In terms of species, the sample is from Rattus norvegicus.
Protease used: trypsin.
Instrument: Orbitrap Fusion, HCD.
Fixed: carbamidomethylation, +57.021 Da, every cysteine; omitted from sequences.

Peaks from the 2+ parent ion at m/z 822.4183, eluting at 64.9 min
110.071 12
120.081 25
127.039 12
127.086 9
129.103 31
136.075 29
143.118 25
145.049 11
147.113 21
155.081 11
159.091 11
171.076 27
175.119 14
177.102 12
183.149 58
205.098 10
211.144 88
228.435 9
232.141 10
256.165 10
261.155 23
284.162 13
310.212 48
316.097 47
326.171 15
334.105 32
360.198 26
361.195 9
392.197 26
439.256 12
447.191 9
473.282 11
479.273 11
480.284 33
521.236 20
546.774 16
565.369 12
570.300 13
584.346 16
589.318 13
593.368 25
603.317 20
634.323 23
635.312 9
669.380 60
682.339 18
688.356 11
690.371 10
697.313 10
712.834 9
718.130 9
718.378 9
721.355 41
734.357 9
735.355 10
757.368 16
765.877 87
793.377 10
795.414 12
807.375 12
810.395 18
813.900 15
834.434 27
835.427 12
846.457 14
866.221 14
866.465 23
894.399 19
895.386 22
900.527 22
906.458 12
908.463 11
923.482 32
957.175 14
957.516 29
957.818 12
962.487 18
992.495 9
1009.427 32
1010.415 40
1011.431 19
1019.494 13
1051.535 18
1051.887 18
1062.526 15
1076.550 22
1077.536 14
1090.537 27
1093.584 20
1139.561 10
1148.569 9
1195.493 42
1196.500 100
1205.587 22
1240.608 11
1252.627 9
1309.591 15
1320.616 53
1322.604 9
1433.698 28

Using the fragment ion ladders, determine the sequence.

The precursor's neutral mass is 1642.822 Da, given m/z 822.4183 and charge 2+.

y ions read from the C-terminal end; the starting point is water plus a proton (19.018):
y1 147.113: +128.095 = K
y2 261.155: +114.042 = N
y3 392.197: +131.042 = M
y4 521.236: +129.039 = E
y5 634.323: +113.087 = L/I
y6 721.355: +87.032 = S
y7 834.434: +113.079 = L/I
y8 962.487: +128.053 = Q
y9 1076.550: +114.063 = N
y10 1205.587: +129.037 = E
y11 1320.616: +115.029 = D
y12 1433.698: +113.082 = L/I
Last y ion to whole peptide (MH+): 210.13 = maybe L/I + P; order not shown

b series | from N-terminus | start H+ (1.007):
b2 211.144: +210.137 = maybe L/I + P; order not shown
b4 439.256: +228.112 = maybe D + L/I, or E + V, or M + P; order not shown
b6 682.339: +243.083 = maybe D + Q, or E + N, or G + W; order not shown
b7 810.395: +128.056 = Q
b8 923.482: +113.087 = L/I
b? 1252.627: +329.145 = residues left unassigned
Whole peptide (MH+, less water) minus the last b ion: 373.19 = residues left unassigned

Sequence with mass gaps: [gap 210.137]LDENQLSLEMNK. L stands for leucine or isoleucine, which have the same mass.

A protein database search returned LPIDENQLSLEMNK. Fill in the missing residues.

The gap of 210.137 is LP, calculated 210.137.
The peptide's calculated mass is 1642.824 Da.

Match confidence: confident, 99%
Peak assignments: 147.113 = y1 | 261.155 = y2 | 392.197 = y3 | 521.236 = y4 | 634.323 = y5 | 721.355 = y6 | 834.434 = y7 | 962.487 = y8 | 1076.550 = y9 | 1205.587 = y10 | 1320.616 = y11 | 1433.698 = y12 | 765.877 = y13 2+ | 211.144 = b2 | 439.256 = b4 | 682.339 = b6 | 810.395 = b7 | 923.482 = b8 | 1252.627 = b11 | 129.103 = y1-H2O | 757.368 = y13-NH3 2+ | 793.377 = b7-NH3 | 906.458 = b8-NH3 | 992.495 = b9-H2O | 183.149 = a2 | 813.900 = p-NH3 2+ | 326.171 = internal PID | 697.313 = internal PIDENQ
Probable co-eluting peptide: DSMIWDCTCIGAGR, 2+, precursor 821.34. Ions: 175.119 = y1 | 232.141 = y2 | 334.105 = b3 | 360.198 = y4 | 447.191 = b4 | 473.282 = y5 | 734.357 = y7 | 1195.493 = y10